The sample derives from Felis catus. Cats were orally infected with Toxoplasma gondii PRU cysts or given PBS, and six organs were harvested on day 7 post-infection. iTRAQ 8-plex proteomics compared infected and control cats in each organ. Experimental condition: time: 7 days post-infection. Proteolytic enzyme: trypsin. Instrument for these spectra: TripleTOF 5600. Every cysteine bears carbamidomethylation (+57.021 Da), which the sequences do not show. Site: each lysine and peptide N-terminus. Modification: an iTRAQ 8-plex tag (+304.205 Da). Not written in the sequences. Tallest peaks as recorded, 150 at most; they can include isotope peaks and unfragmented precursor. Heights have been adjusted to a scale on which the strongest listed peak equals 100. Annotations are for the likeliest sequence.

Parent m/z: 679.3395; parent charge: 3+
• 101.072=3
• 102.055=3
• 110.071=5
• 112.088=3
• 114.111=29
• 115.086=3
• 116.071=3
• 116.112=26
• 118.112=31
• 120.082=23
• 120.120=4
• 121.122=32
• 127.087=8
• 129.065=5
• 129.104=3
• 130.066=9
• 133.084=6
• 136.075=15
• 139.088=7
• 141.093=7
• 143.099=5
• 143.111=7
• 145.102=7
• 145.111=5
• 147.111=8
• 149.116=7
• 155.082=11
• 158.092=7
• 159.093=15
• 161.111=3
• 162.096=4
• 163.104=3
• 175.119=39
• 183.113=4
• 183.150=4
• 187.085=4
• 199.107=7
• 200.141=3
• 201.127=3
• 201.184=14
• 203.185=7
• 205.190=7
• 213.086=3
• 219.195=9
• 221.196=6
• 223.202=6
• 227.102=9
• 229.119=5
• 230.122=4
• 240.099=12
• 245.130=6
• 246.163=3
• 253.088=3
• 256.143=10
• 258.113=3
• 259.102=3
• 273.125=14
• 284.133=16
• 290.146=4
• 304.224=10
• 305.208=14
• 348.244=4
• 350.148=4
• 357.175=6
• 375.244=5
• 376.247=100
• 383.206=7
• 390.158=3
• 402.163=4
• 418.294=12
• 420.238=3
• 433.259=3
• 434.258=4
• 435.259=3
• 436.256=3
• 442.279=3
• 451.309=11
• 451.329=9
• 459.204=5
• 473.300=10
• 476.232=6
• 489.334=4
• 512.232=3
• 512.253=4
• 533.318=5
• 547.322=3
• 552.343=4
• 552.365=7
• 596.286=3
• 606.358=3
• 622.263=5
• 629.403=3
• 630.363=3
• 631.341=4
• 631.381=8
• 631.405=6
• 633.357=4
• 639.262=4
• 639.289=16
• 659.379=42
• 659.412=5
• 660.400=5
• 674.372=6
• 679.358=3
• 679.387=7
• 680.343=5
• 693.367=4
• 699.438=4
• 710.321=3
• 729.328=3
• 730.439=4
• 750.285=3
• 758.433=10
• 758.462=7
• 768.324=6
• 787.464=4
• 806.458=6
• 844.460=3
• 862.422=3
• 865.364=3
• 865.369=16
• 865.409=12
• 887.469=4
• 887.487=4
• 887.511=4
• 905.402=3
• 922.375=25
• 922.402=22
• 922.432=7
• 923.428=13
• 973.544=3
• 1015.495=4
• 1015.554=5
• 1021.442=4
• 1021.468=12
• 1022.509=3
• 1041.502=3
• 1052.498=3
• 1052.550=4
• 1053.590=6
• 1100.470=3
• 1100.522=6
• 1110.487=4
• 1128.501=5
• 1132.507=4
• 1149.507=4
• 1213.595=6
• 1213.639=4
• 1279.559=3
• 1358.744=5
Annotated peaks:
376.247,b1
659.379,b3
175.119,y1
121.122,tag reporter
118.112,tag reporter
114.111,tag reporter
116.112,tag reporter
922.402,y7
865.369,y6
639.289,y4
159.093,immonium W
136.075,immonium Y
1021.468,y8
473.300,b2
631.381,a3
383.206,internal PWV
758.462,b4
158.092,y1-NH3
768.324,y5
357.175,internal VEQ
476.232,y3
459.204,y3-NH3
1015.554,b6
622.263,y4-NH3
290.146,y2
1149.507,y9
1132.507,y9-NH3
120.120,tag reporter
887.487,b5
102.055,immonium E
101.072,immonium Q
Sequence: APWVEQVGPEYWDR (99%)
Chemical formula: C88[13C]7H134N23[15N]O26
Theoretical neutral mass: 2035.0106 Da
Bonds covered: 13 of 13
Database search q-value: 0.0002
Neutral mass: 2034.997 Da
Residues the ladder does not order: none